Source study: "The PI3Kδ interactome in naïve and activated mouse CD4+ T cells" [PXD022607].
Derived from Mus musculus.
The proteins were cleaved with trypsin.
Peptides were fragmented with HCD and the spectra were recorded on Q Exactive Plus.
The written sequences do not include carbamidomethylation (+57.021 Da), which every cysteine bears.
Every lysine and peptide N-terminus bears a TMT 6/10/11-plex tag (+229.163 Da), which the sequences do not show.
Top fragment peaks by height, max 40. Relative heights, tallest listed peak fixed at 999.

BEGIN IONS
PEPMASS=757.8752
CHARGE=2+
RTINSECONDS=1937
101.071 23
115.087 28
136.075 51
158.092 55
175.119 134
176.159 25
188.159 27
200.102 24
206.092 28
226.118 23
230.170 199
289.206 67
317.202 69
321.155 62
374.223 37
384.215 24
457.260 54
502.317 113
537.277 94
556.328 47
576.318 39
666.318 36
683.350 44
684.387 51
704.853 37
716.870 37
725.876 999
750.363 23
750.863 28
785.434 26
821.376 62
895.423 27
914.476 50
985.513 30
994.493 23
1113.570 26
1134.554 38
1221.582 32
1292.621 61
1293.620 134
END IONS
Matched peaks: 725.876 -> prec-CH4SO++; 230.170 -> whole tag; 175.119 -> y1+; 537.277 -> y4+; 317.202 -> b1+; 289.206 -> a1+; 321.155 -> y2-NH3+; 158.092 -> y1-NH3+; 457.260 -> b3-CH4SO+; 684.387 -> b5-CH4SO+; 136.075 -> imm(Y); 914.476 -> b7-CH4SO+; 556.328 -> b4-CH4SO+; 1134.554 -> y10-CH4SO+; 374.223 -> b2+; 666.318 -> y5+; 985.513 -> b8-CH4SO+; 895.423 -> y7+; 1113.570 -> b9-CH4SO+; 785.434 -> b6-CH4SO+; 101.071 -> imm(Q); 994.493 -> y8+
ID: SGM(ox)VQTEAQYR [99%]
Modifications: oxidation on M3; Formula: C60[13C]4H104N17[15N]O22S; Calculated monoisotopic mass: 1513.7398 Da; Share of listed intensity explained: 74%; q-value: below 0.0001; Protein: Tyrosine-protein phosphatase non-receptor type 11 (Ptpn11, P35235); Precursor neutral mass: 1513.736 Da; Order not fixed by the main ion series: Q5-T6, A8-Y10